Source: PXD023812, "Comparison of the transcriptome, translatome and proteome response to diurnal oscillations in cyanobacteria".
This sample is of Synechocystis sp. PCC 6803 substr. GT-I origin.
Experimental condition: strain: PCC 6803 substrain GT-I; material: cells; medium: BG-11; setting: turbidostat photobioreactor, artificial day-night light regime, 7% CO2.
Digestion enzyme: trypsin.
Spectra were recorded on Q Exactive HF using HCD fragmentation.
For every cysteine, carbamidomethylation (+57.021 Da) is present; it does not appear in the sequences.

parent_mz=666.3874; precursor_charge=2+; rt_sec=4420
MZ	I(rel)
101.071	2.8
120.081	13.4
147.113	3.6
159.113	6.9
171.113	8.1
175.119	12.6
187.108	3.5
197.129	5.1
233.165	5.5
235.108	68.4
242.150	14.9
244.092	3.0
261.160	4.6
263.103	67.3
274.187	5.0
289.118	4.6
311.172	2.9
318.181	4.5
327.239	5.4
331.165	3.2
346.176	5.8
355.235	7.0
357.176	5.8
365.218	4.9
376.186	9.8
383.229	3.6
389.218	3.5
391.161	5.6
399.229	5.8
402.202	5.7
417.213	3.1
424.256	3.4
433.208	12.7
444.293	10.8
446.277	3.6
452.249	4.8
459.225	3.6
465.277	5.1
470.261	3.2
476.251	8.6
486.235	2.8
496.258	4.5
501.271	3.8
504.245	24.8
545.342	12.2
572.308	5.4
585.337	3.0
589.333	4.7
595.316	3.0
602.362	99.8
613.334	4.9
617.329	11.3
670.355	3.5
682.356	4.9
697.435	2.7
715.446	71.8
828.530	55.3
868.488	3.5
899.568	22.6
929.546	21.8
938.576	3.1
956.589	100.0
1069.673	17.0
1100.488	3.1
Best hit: DFLGALLGTGLVR (prob. 99%)
Modified residues: none; Molecular formula: C61H102N16O17; Calculated monoisotopic mass: 1330.7609 Da; Bond coverage: 10 of 12; Protein: Sll1252 protein (sll1252, P74082); Organism: Synechocystis sp.
Ion assignments:
175.119,y1
274.187,y2
444.293,y4
545.342,y5
602.362,y6
715.446,y7
828.530,y8
899.568,y9
956.589,y10
1069.673,y11
263.103,b2
376.186,b3
433.208,b4
504.245,b5
617.329,b6
585.337,y6-NH3
697.435,y7-H2O
938.576,y10-H2O
486.235,b5-H2O
235.108,a2
476.251,a5
589.333,a6
171.113,internal LG
233.165,internal FL-CO
242.150,internal LGA
261.160,internal FL
318.181,internal FLG
355.235,internal LGAL
389.218,internal FLGA
120.081,imm(F)
Likely interfering peptide: SVQNLAIAAVVPTLTAWIK [z=3] - y1 147.113, b2 187.108, y3 446.277, b6 613.334, b9 868.488, y8 929.546